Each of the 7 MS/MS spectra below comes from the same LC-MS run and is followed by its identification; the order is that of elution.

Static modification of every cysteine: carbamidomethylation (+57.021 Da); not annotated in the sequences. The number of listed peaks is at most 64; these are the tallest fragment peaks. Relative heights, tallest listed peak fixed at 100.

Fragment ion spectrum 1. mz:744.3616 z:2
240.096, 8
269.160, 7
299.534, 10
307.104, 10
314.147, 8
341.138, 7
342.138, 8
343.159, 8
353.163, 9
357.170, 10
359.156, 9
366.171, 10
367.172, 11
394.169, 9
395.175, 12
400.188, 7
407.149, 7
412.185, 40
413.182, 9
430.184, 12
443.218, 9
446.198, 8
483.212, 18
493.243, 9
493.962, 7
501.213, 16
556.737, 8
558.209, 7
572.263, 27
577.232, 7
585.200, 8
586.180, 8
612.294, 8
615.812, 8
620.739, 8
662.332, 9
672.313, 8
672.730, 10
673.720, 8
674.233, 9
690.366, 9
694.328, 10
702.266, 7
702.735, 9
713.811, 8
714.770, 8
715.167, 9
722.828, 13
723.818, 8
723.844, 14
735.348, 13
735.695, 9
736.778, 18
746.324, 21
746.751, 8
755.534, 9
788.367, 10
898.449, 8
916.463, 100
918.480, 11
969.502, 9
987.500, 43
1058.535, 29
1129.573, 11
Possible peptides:
  EQTAAAPENISTQK: fairly confident, 90%
Matched intensity: 36%; Bonds covered: 6 of 13; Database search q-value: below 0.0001; Measured neutral mass: 1486.709 Da
Peak assignments: 240.096 (b2-18); 341.138 (b3-18); 357.170 (internal-ENI); 430.184 (b4); 483.212 (b5-18); 572.263 (b6); 615.812 (y12^2); 690.366 (y6); 898.449 (y8-18); 916.463 (y8); 987.500 (y9); 1058.535 (y10); 1129.573 (y11)

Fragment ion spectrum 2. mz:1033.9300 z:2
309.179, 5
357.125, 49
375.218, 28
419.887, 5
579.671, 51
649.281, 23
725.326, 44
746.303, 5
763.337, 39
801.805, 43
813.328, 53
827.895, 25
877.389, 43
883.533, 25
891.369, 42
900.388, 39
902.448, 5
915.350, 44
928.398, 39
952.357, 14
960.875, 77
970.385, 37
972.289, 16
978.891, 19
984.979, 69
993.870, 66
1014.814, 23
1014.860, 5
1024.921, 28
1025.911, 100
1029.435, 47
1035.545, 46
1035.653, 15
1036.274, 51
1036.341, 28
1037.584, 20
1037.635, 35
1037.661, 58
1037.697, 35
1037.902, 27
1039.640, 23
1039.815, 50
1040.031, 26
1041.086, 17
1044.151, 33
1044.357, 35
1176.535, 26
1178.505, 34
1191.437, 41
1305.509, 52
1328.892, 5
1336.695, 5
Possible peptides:
  TWADECKFEHNNCLDK: fairly confident, 90%
Matched intensity: 19%; Bonds covered: 7 of 15; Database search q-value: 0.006; Measured neutral mass: 2065.845 Da
Peak assignments: 375.218 (y3); 649.281 (y5); 746.303 (y6-17); 763.337 (y6); 891.369 (b7); 900.388 (y7); 952.357 (b15-17^2); 960.875 (b15^2); 1024.921 (parent-18^2); 1029.435 (y8)

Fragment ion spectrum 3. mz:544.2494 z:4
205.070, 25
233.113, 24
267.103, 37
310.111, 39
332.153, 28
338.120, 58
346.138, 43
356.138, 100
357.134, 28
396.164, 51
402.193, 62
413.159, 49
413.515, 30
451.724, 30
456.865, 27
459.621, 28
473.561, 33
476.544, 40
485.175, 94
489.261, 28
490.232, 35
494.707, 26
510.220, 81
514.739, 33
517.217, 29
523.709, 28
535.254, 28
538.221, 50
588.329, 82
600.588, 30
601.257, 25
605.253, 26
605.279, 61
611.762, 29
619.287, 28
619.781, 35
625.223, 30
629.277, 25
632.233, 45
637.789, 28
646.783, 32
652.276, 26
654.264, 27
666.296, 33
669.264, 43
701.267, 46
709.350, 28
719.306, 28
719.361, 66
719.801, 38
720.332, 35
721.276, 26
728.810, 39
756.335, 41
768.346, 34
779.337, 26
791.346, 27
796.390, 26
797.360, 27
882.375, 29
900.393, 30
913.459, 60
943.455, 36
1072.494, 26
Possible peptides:
  SMHEFSAKDIDGHMVNLDK: confident, 99%
Matched intensity: 37%; Bonds covered: 10 of 18; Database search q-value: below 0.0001; Measured neutral mass: 2172.968 Da
Peak assignments: 310.111 (internal-DGH); 338.120 (b3-18); 356.138 (b3); 402.193 (internal-SAKD); 485.175 (b4); 489.261 (y4); 514.739 (y9^2); 517.217 (b9^2); 588.329 (y5); 600.588 (b16^3); 619.781 (y11-18^2); 632.233 (b5); 701.267 (b6-18); 719.306 (b13-18^2); 719.361 (y6); 719.801 (b13-17^2); 900.393 (b16^2); 913.459 (y8)

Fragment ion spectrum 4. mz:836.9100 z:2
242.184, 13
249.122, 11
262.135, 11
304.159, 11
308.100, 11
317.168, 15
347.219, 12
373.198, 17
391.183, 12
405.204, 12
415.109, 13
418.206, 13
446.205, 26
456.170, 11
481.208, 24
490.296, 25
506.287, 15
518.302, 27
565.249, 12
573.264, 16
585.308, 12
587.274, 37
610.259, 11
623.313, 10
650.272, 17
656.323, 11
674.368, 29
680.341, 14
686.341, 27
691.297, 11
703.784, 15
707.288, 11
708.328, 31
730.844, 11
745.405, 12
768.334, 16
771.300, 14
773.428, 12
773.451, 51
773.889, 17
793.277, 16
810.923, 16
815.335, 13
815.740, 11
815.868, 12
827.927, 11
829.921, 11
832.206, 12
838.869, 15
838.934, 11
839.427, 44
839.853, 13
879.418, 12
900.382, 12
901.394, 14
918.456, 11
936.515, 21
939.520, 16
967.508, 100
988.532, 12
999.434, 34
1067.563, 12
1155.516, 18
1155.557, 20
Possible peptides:
  KIEFGVVYSCVEDK: confident, 99%
Matched intensity: 22%; Bonds covered: 8 of 13; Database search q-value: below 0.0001; Measured neutral mass: 1671.805 Da
Peak assignments: 242.184 (b2); 262.135 (y2); 391.183 (y3); 490.296 (a4); 518.302 (b4); 650.272 (y5); 773.451 (b7); 827.927 (parent-18^2); 900.382 (y7); 936.515 (b8); 999.434 (y8); 1155.516 (y10)

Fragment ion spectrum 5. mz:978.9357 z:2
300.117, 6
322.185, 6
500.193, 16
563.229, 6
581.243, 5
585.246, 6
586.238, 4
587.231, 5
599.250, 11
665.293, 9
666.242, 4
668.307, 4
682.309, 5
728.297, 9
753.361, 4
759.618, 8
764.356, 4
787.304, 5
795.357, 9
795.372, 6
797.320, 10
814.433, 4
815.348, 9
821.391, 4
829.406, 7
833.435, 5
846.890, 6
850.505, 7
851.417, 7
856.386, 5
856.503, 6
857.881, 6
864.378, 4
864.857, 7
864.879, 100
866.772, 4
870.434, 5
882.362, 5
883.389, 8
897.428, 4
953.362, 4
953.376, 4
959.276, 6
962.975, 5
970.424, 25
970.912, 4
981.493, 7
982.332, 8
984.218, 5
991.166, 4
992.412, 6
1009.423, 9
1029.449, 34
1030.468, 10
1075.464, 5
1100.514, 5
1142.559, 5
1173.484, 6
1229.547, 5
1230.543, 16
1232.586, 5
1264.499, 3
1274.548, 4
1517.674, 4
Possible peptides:
  DIPDSAESLFSENETFR: fairly confident, 90%
Matched intensity: 49%; Bonds covered: 8 of 16; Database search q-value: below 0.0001; Measured neutral mass: 1955.857 Da
Peak assignments: 300.117 (internal-PDS); 322.185 (y2); 500.193 (internal-PDSAE); 581.243 (b6-18); 599.250 (b6); 728.297 (b7); 795.357 (y6); 797.320 (b8-18); 815.348 (b8); 856.386 (y15-17^2); 864.378 (y7-18); 864.879 (y15^2); 970.424 (parent-17^2); 1029.449 (y8); 1075.464 (b10); 1142.559 (y9); 1229.547 (y10)

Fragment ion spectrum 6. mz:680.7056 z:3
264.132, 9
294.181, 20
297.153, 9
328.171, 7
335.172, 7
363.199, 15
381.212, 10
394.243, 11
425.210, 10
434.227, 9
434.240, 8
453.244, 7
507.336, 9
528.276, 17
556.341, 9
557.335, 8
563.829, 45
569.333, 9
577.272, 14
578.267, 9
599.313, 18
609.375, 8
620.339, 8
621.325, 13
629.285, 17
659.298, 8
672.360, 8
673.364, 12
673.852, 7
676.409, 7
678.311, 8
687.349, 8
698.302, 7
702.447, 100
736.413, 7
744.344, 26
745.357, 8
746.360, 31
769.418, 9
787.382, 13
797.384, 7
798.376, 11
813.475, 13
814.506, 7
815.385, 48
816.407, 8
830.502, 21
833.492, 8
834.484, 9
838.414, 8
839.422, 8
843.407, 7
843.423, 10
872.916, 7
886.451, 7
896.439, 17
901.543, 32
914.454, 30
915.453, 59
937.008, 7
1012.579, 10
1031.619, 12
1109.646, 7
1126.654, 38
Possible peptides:
  APPSVFSEVPQAQPVLVFK: fairly confident, 90%
Matched intensity: 50%; Bonds covered: 7 of 18; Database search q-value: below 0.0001; Measured neutral mass: 2039.095 Da
Peak assignments: 294.181 (y2); 297.153 (internal-PQA); 335.172 (b4-18); 381.212 (internal-PPSV); 425.210 (internal-PQAQ); 434.240 (b5-18); 528.276 (internal-PPSVF); 556.341 (internal-PVLVF); 563.829 (y10^2); 599.313 (b6); 621.325 (internal-PQAQPV); 702.447 (y6); 813.475 (y7-17); 815.385 (b8); 830.502 (y7); 896.439 (b9-18); 901.543 (y8); 914.454 (b9); 1012.579 (y9-17); 1126.654 (y10)

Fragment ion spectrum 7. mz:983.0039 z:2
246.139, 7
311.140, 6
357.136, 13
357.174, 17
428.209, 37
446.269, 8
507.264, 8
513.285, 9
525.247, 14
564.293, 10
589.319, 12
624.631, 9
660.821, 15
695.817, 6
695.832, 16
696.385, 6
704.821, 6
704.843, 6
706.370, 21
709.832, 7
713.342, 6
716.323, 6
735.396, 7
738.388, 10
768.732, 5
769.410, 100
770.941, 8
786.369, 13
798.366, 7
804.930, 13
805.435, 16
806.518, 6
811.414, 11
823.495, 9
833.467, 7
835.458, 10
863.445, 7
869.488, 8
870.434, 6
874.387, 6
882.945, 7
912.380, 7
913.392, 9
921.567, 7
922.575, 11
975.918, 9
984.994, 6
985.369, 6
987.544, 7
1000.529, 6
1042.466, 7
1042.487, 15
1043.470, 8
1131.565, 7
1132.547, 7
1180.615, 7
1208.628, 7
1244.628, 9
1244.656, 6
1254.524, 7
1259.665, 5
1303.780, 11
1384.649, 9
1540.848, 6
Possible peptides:
  VEQAPPVIYYVPDFISK: fairly confident, 90%
Matched intensity: 33%; Bonds covered: 6 of 16; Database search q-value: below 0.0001; Measured neutral mass: 1963.993 Da
Peak assignments: 357.174 (b3); 428.209 (b4); 706.370 (y6); 769.410 (y13^2); 804.930 (y14^2); 805.435 (y7); 1131.565 (y9); 1244.656 (y10); 1259.665 (b11)

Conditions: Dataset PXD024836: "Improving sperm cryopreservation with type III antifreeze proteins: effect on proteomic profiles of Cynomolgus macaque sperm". Sample details: organism: Macaca fascicularis; material: sperm. Digestion was done with trypsin. Instrument of acquisition: timsTOF Pro.